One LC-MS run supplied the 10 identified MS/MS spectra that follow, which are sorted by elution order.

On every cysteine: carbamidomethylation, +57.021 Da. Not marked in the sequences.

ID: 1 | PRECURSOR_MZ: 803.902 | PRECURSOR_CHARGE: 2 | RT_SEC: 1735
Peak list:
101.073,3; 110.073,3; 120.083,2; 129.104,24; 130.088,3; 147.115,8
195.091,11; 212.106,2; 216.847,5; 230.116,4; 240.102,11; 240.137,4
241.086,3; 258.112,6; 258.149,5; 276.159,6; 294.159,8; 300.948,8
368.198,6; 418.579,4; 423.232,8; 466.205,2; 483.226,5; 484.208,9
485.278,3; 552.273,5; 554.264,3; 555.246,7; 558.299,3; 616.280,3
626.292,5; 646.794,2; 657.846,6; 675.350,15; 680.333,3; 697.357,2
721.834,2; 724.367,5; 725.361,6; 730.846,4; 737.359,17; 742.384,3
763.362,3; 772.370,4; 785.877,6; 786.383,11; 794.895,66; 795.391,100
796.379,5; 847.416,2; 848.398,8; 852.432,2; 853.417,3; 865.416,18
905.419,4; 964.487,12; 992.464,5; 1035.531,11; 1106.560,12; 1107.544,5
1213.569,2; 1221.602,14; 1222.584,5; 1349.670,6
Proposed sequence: QEKDAAVQGQEFEK, probability 99%
What each peak is: 101.073 [a1] | 120.083 [imm. F] | 129.104 [y1-H2O] | 130.088 [y1-NH3] | 147.115 [y1] | 230.116 [a2] | 240.102 [b2-H2O] | 241.086 [b2-NH3] | 258.112 [b2] | 258.149 [y2-H2O] | 276.159 [y2] | 368.198 [b3-H2O] | 423.232 [y3] | 483.226 [b4-H2O] | 484.208 [b4-NH3] | 552.273 [y4] | 554.264 [b5-H2O] | 555.246 [b5-NH3] | 626.292 [b6-NH3] | 675.350 [y12^2] | 680.333 [y5] | 721.834 [b13-H2O^2] | 724.367 [b7-H2O] | 725.361 [b7-NH3] | 730.846 [b13^2] | 737.359 [y6] | 742.384 [b7] | 794.895 [parent-H2O^2] | 795.391 [parent-NH3^2] | 847.416 [y7-H2O] | 848.398 [y7-NH3] | 852.432 [b8-H2O] | 853.417 [b8-NH3] | 865.416 [y7] | 964.487 [y8] | 1035.531 [y9] | 1106.560 [y10] | 1221.602 [y11] | 1349.670 [y12]

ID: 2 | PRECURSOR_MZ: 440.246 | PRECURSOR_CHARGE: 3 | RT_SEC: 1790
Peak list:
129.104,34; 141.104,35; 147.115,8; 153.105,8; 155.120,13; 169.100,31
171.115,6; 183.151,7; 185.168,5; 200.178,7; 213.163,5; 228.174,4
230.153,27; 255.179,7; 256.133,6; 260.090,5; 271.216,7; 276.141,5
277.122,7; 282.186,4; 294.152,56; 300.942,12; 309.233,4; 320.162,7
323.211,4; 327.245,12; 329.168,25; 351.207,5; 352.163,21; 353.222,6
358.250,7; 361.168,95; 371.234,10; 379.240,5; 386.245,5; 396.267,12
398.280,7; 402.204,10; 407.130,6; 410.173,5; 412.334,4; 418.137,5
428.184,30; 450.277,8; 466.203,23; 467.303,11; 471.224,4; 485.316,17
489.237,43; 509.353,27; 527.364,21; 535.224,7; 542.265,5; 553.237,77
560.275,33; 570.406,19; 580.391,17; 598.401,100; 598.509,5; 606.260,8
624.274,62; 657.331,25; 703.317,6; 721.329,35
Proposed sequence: KVVISAPASGDM[+15.9949]K, probability 99%
What each peak is: 129.104 [y1-H2O] | 141.104 [internal-AP-CO] | 147.115 [y1] | 155.120 [b3-H2O^2] | 169.100 [internal-AP] | 185.168 [internal-VI-CO] | 200.178 [a2] | 213.163 [internal-VI] | 228.174 [b2] | 230.153 [y2-CH4SO] | 255.179 [b5-H2O^2] | 256.133 [internal-SAP] | 260.090 [internal-SGD] | 276.141 [y2-H2O] | 277.122 [y5^2] | 294.152 [y2] | 309.233 [b3-H2O] | 327.245 [b3] | 329.168 [y7-CH4SO^2] | 352.163 [y7-H2O^2] | 361.168 [y7^2] | 371.234 [internal-VISA] | 402.204 [y4-CH4SO] | 407.130 [internal-SGDM[+15.9949]] | 428.184 [internal-PASGD] | 466.203 [y4] | 489.237 [y5-CH4SO] | 509.353 [b5-H2O] | 527.364 [b5] | 535.224 [y5-H2O] | 553.237 [y5] | 560.275 [y6-CH4SO] | 570.406 [a6] | 580.391 [b6-H2O] | 598.401 [b6] | 606.260 [y6-H2O] | 624.274 [y6] | 657.331 [y7-CH4SO] | 703.317 [y7-H2O] | 721.329 [y7]

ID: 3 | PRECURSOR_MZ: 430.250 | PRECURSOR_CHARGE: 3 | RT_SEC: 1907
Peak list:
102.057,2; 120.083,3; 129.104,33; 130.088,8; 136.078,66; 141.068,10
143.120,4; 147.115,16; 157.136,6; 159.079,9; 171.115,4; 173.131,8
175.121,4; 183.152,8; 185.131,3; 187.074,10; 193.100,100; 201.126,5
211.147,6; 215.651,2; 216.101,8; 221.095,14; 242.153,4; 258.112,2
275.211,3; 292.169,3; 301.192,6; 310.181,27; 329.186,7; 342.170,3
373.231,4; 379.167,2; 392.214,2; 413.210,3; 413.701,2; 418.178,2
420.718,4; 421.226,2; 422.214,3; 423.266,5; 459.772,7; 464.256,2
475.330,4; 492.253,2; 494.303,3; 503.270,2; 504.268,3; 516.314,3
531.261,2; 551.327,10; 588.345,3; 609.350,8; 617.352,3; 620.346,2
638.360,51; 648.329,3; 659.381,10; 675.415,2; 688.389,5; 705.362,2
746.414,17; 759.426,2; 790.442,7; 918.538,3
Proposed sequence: ADALKDAESLKK, probability 90%
What each peak is: 102.057 [imm. E] | 129.104 [y1-H2O] | 130.088 [y1-NH3] | 147.115 [y1] | 159.079 [a2] | 187.074 [b2] | 258.112 [b3] | 275.211 [y2] | 459.772 [y8^2] | 475.330 [y4] | 516.314 [y9^2] | 609.350 [y11^2] | 675.415 [y6] | 790.442 [y7] | 918.538 [y8]
Likely co-fragmented peptide: GYSGAIYK (2+, m/z 429.73): 221.095 [b2] | 310.181 [y2] | 423.266 [y3] | 494.303 [y4] | 551.327 [y5] | 638.360 [y6]

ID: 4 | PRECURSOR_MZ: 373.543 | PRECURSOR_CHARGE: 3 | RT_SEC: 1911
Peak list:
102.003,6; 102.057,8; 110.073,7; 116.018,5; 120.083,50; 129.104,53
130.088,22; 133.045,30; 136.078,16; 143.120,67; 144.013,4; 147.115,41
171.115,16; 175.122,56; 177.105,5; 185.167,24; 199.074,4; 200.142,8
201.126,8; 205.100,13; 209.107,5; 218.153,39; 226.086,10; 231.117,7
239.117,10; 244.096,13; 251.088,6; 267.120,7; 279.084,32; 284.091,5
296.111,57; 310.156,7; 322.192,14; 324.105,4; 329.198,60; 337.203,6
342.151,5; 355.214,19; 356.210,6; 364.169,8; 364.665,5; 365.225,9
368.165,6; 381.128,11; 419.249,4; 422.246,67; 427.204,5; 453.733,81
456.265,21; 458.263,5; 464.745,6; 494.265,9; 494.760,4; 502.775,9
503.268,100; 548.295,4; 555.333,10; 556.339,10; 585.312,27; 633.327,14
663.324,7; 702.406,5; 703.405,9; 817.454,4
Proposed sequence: IVSRDEIMR, probability 99%
What each peak is: 102.057 [imm. E] | 175.122 [y1] | 185.167 [a2] | 419.249 [y3] | 453.733 [y7^2] | 494.265 [y8-H2O^2] | 494.760 [y8-NH3^2] | 503.268 [y8^2] | 548.295 [y4] | 663.324 [y5]
Likely co-fragmented peptide: AVENFVTHAK (3+, m/z 372.54): 147.115 [y1] | 171.115 [b2] | 218.153 [y2] | 355.214 [y3] | 456.265 [y4] | 555.333 [y5] | 702.406 [y6]

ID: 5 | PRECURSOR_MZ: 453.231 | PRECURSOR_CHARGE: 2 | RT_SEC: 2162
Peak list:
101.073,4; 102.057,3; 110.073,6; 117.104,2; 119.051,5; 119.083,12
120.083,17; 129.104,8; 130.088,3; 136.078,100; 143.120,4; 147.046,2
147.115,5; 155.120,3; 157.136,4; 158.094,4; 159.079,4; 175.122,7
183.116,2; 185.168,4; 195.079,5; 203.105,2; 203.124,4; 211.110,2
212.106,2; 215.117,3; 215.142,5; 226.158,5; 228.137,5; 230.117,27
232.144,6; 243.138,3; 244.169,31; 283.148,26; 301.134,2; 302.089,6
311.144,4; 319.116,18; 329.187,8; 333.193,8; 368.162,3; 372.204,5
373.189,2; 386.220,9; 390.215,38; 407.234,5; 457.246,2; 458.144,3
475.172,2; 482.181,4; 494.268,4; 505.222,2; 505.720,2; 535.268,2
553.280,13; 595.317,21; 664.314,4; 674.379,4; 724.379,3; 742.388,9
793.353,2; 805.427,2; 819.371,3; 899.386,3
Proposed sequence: YFTSYPK, probability 99%
What each peak is: 120.083 [imm. F] | 129.104 [y1-H2O] | 130.088 [y1-NH3] | 136.078 [imm. Y] | 147.115 [y1] | 226.158 [y2-H2O] | 244.169 [y2] | 283.148 [a2] | 311.144 [b2] | 407.234 [y3] | 494.268 [y4] | 595.317 [y5] | 724.379 [y6-H2O] | 742.388 [y6]

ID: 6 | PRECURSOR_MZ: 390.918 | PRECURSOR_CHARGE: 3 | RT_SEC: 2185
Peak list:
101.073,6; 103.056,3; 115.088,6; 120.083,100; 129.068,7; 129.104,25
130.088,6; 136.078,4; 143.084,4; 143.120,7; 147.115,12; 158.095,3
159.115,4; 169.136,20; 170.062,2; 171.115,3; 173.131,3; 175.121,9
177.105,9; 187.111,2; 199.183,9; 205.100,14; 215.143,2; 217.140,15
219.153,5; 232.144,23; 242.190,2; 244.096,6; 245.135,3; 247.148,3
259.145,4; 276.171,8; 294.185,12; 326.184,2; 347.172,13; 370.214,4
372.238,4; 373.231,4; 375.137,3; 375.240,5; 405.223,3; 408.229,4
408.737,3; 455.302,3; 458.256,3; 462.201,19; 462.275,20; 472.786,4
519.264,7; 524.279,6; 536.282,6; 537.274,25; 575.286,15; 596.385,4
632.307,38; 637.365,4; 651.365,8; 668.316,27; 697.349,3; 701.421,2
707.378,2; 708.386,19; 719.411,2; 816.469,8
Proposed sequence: LIKPSGISVTR, probability 99%
What each peak is: 158.095 [y1-NH3] | 169.136 [b3-H2O^2] | 175.121 [y1] | 199.183 [a2] | 259.145 [y2-NH3] | 276.171 [y2] | 375.240 [y3] | 408.737 [y8^2] | 462.275 [y4] | 472.786 [y9^2] | 596.385 [b6] | 719.411 [y7] | 816.469 [y8]

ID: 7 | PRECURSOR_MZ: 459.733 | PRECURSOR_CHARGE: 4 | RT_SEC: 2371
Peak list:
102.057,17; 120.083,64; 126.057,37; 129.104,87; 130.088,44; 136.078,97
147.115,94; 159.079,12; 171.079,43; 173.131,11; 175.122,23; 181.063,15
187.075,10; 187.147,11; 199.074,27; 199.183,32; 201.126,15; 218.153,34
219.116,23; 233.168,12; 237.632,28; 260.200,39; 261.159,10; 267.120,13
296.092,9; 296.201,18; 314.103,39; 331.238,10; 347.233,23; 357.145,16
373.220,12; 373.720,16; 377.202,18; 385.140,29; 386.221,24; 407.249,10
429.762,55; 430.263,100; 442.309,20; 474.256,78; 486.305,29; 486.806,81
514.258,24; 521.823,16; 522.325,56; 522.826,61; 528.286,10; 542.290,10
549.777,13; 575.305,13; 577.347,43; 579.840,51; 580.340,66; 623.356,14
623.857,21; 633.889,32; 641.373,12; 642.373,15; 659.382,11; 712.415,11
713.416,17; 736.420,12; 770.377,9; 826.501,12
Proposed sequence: KTHNQGVFDAYTPAMR, probability 90%
What each peak is: 120.083 [imm. F] | 136.078 [imm. Y] | 175.122 [y1] | 237.632 [y4^2] | 377.202 [y3] | 474.256 [y4] | 514.258 [b9^2] | 549.777 [b10^2] | 575.305 [y5]

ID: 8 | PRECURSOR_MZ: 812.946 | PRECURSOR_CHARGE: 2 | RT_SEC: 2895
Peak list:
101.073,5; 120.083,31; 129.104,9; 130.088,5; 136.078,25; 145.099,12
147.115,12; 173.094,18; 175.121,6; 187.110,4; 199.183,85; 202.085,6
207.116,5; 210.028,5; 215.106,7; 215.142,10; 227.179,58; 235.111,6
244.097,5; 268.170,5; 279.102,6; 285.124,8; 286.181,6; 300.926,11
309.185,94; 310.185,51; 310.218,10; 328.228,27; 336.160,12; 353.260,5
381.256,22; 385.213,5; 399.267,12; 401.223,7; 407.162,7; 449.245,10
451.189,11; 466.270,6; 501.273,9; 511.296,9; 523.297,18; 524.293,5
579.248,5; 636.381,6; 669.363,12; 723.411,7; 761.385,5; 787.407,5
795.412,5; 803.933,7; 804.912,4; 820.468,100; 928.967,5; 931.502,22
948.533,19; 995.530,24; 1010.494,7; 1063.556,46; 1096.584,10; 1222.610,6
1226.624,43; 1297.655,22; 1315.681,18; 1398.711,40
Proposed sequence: LITAYDQPSLGGVYK, probability 99%
What each peak is: 101.073 [imm. Q] | 129.104 [y1-H2O] | 130.088 [y1-NH3] | 136.078 [imm. Y] | 145.099 [internal-TA-CO] | 147.115 [y1] | 173.094 [internal-TA] | 199.183 [a2] | 207.116 [internal-AY-CO] | 215.142 [internal-IT] | 227.179 [b2] | 235.111 [internal-AY] | 244.097 [internal-DQ] | 268.170 [internal-ITA-H2O] | 279.102 [internal-YD] | 286.181 [internal-ITA] | 310.218 [b3-H2O] | 328.228 [b3] | 336.160 [internal-TAY] | 381.256 [b4-H2O] | 399.267 [b4] | 407.162 [internal-YDQ] | 449.245 [y4-NH3] | 451.189 [internal-TAYD] | 466.270 [y4] | 511.296 [internal-PSLGGV] | 523.297 [y5] | 636.381 [y6] | 723.411 [y7] | 787.407 [b7-H2O] | 803.933 [parent-H2O^2] | 820.468 [y8] | 931.502 [y9-NH3] | 948.533 [y9] | 1063.556 [y10] | 1226.624 [y11] | 1297.655 [y12] | 1398.711 [y13]

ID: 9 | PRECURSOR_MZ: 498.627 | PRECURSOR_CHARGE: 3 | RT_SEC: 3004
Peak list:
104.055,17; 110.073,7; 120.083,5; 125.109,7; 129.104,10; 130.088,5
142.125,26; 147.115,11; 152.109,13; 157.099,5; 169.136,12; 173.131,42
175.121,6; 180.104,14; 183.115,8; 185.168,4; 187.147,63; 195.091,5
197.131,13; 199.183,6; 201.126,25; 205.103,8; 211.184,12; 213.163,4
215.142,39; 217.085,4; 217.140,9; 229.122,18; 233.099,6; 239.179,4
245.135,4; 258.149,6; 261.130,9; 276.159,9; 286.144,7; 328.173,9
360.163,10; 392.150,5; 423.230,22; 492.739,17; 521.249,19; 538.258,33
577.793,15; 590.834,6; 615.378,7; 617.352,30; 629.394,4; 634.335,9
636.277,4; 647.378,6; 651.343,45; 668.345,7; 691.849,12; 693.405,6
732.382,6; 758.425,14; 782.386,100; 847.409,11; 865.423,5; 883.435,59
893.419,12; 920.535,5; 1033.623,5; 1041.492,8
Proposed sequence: SILM[+15.9949]LGGIGTM[+15.9949]LKK, probability 90%
What each peak is: 104.055 [imm. M] | 129.104 [y1-H2O] | 130.088 [y1-NH3] | 147.115 [y1] | 173.131 [a2] | 183.115 [b2-H2O] | 201.126 [b2] | 590.834 [y11^2] | 615.378 [y12-CH4SO^2] | 647.378 [y12^2] | 693.405 [y6] | 920.535 [y9] | 1033.623 [y10]
Likely co-fragmented peptide: LTMIDFEK (2+, m/z 498.76): 215.142 [b2] | 276.159 [y2] | 423.230 [y3] | 538.258 [y4] | 651.343 [y5] | 782.386 [y6] | 883.435 [y7]

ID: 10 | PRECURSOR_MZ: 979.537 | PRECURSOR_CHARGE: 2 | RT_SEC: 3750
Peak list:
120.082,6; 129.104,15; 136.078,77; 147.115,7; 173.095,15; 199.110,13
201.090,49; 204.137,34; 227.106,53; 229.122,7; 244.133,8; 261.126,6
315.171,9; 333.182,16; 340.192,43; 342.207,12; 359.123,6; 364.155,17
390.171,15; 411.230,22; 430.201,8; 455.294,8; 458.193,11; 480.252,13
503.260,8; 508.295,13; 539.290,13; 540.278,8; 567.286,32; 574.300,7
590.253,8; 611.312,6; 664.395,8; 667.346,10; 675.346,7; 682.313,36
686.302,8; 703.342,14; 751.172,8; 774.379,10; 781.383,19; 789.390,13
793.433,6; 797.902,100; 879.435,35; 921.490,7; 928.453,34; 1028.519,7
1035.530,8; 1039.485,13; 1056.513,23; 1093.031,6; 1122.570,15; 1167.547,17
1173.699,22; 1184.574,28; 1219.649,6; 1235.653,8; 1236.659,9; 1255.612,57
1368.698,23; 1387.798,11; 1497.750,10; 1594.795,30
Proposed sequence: AGDDVIDVGTGSGVLSILAAK, probability 90%
What each peak is: 129.104 [y1-H2O] | 147.115 [y1] | 359.123 [b4] | 430.201 [a5] | 458.193 [b5] | 686.302 [b7] | 1173.699 [y13] | 1387.798 [y15]
Likely co-fragmented peptide: AEYPELAQQFVDSFEGK (2+, m/z 979.48): 201.090 [b2] | 204.137 [y2] | 333.182 [y3] | 364.155 [b3] | 480.252 [y4] | 567.286 [y5] | 590.253 [b5] | 682.313 [y6] | 703.342 [b6] | 774.379 [b7] | 781.383 [y7] | 928.453 [y8] | 1056.513 [y9] | 1184.574 [y10] | 1255.612 [y11] | 1368.698 [y12] | 1594.795 [y14]

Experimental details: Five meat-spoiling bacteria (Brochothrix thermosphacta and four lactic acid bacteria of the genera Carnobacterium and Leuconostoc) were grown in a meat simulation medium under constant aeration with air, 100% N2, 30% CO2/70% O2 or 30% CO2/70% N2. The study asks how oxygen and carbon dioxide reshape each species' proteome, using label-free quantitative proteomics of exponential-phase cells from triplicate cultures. Sample conditions: material: bacterial cells; medium: meat simulation medium; time: exponential growth phase. Peptides were generated by digestion with trypsin. Acquisition: HCD on Q Exactive HF-X.